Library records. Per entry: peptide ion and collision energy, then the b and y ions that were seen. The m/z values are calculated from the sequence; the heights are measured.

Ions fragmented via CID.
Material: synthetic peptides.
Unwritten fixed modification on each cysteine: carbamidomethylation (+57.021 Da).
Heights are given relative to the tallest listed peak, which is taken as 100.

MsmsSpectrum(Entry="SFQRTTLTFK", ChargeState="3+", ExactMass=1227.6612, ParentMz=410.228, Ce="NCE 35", peaks=[
    (235.108, 9, "b2"),
    (310.661, 1, "b5²⁺"),
    (361.185, 5, "b6²⁺"),
    (395.229, 6, "y3"),
    (433.758, 4, "y7²⁺"),
    (497.788, 100, "y8²⁺"),
    (508.313, 8, "y4"),
    (571.322, 5, "y9²⁺"),
    (609.361, 2, "y5")
])

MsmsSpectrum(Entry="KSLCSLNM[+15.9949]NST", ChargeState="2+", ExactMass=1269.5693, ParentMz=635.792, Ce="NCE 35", peaks=[
    (207.098, 1, "y2"),
    (321.140, 2, "y3"),
    (329.218, 3, "b3"),
    (468.176, 4, "y4"),
    (475.725, 2, "b8²⁺"),
    (489.249, 15, "b4"),
    (532.747, 8, "b9²⁺"),
    (576.281, 100, "b5"),
    (582.219, 21, "y5"),
    (689.365, 30, "b6"),
    (695.303, 3, "y6"),
    (782.335, 10, "y7"),
    (803.408, 10, "b7"),
    (942.366, 6, "y8"),
    (950.443, 13, "b8"),
    (1055.450, 2, "y9"),
    (1064.486, 13, "b9")
])

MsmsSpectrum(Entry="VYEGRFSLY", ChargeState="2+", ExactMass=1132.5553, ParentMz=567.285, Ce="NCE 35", peaks=[
    (182.081, 21, "y1"),
    (263.139, 31, "b2"),
    (295.165, 12, "y2"),
    (382.197, 1, "y3"),
    (392.182, 7, "b3"),
    (420.206, 2, "b7²⁺"),
    (436.219, 5, "y7²⁺"),
    (449.203, 4, "b4"),
    (476.748, 37, "b8²⁺"),
    (517.751, 16, "y8²⁺"),
    (529.266, 7, "y4"),
    (605.304, 10, "b5"),
    (685.367, 2, "y5"),
    (742.388, 32, "y6"),
    (752.373, 7, "b6"),
    (839.405, 18, "b7"),
    (871.431, 100, "y7"),
    (952.489, 66, "b8"),
    (1034.494, 6, "y8")
])

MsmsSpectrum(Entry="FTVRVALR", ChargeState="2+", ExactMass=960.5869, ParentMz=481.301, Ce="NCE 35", peaks=[
    (175.119, 51, "y1"),
    (229.658, 3, "y4²⁺"),
    (249.123, 11, "b2"),
    (288.203, 14, "y2"),
    (307.708, 6, "y5²⁺"),
    (348.192, 6, "b3"),
    (357.243, 17, "y6²⁺"),
    (359.240, 17, "y3"),
    (394.245, 3, "b7²⁺"),
    (407.767, 9, "y7²⁺"),
    (458.309, 63, "y4"),
    (504.293, 17, "b4"),
    (603.361, 9, "b5"),
    (614.410, 6, "y5"),
    (674.398, 29, "b6"),
    (787.482, 100, "b7"),
    (814.526, 9, "y7")
])

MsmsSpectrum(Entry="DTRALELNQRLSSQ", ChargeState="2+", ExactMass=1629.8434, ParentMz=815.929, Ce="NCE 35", peaks=[
    (599.320, 1, "b10²⁺"),
    (686.347, 3, "b6"),
    (707.892, 1, "y12²⁺"),
    (742.894, 3, "b13²⁺"),
    (758.416, 100, "y13²⁺"),
    (799.431, 1, "b7"),
    (832.427, 1, "y7"),
    (945.511, 4, "y8"),
    (1074.554, 1, "y9"),
    (1258.675, 2, "y11")
])

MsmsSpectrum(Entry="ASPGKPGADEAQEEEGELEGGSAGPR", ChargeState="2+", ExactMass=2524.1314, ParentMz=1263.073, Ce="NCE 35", peaks=[
    (601.305, 10, "y7"),
    (730.348, 4, "y8"),
    (781.384, 5, "b9"),
    (843.432, 9, "y9"),
    (910.427, 2, "b10"),
    (972.474, 2, "y10"),
    (981.464, 1, "b11"),
    (1029.496, 16, "y11"),
    (1042.954, 24, "y21²⁺"),
    (1107.001, 7, "y22²⁺"),
    (1109.522, 2, "b12"),
    (1135.512, 3, "y23²⁺"),
    (1158.539, 9, "y12"),
    (1176.017, 5, "b25²⁺"),
    (1184.038, 100, "y24²⁺"),
    (1227.554, 3, "y25²⁺"),
    (1238.565, 3, "b13"),
    (1287.581, 8, "y13"),
    (1367.607, 3, "b14"),
    (1416.624, 6, "y14"),
    (1496.650, 4, "b15"),
    (1544.682, 4, "y15"),
    (1615.719, 7, "y16"),
    (1682.714, 2, "b17"),
    (1744.762, 14, "y17"),
    (1795.798, 1, "b18"),
    (1859.789, 3, "y18"),
    (1924.841, 3, "b19"),
    (1930.826, 1, "y19"),
    (1987.848, 2, "y20")
])

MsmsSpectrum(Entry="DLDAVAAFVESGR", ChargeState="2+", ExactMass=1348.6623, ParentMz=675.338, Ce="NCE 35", peaks=[
    (229.118, 5, "b2"),
    (232.140, 10, "y2"),
    (319.172, 23, "y3"),
    (344.145, 13, "b3"),
    (415.182, 21, "b4"),
    (448.215, 38, "y4"),
    (468.251, 5, "y9²⁺"),
    (503.769, 3, "y10²⁺"),
    (514.251, 41, "b5"),
    (547.283, 44, "y5"),
    (561.283, 10, "y11²⁺"),
    (585.288, 72, "b6"),
    (617.825, 8, "y12²⁺"),
    (656.325, 44, "b7"),
    (694.352, 67, "y6"),
    (765.389, 62, "y7"),
    (803.393, 36, "b8"),
    (836.426, 100, "y8"),
    (902.462, 38, "b9"),
    (935.495, 23, "y9"),
    (1006.532, 8, "y10"),
    (1031.504, 28, "b10"),
    (1118.536, 23, "b11"),
    (1121.559, 8, "y11"),
    (1175.558, 5, "b12")
])

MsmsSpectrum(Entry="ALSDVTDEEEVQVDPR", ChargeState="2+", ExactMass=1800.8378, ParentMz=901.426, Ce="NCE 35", peaks=[
    (272.160, 75, "b3"),
    (387.187, 37, "b4"),
    (486.256, 27, "b5"),
    (587.304, 7, "b6"),
    (614.326, 95, "y5"),
    (702.330, 8, "b7"),
    (713.394, 41, "y6"),
    (809.366, 8, "y14²⁺"),
    (831.373, 12, "b8"),
    (842.437, 32, "y7"),
    (960.416, 14, "b9"),
    (971.479, 31, "y8"),
    (1089.458, 28, "b10"),
    (1100.522, 22, "y9"),
    (1188.527, 70, "b11"),
    (1215.549, 31, "y10"),
    (1316.585, 85, "b12"),
    (1415.654, 100, "b13"),
    (1530.681, 64, "b14"),
    (1617.724, 2, "y14")
])

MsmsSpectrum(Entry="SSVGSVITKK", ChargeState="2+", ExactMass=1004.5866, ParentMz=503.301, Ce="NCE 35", peaks=[
    (147.113, 4, "y1"),
    (175.071, 4, "b2"),
    (274.140, 4, "b3"),
    (275.208, 6, "y2"),
    (331.161, 5, "b4"),
    (366.734, 7, "y7²⁺"),
    (376.255, 8, "y3"),
    (416.269, 33, "y8²⁺"),
    (418.193, 2, "b5"),
    (430.248, 2, "b9²⁺"),
    (459.785, 29, "y9²⁺"),
    (489.340, 13, "y4"),
    (517.262, 2, "b6"),
    (588.408, 9, "y5"),
    (630.346, 2, "b7"),
    (675.440, 12, "y6"),
    (731.393, 8, "b8"),
    (732.461, 100, "y7"),
    (831.530, 7, "y8"),
    (859.488, 7, "b9")
])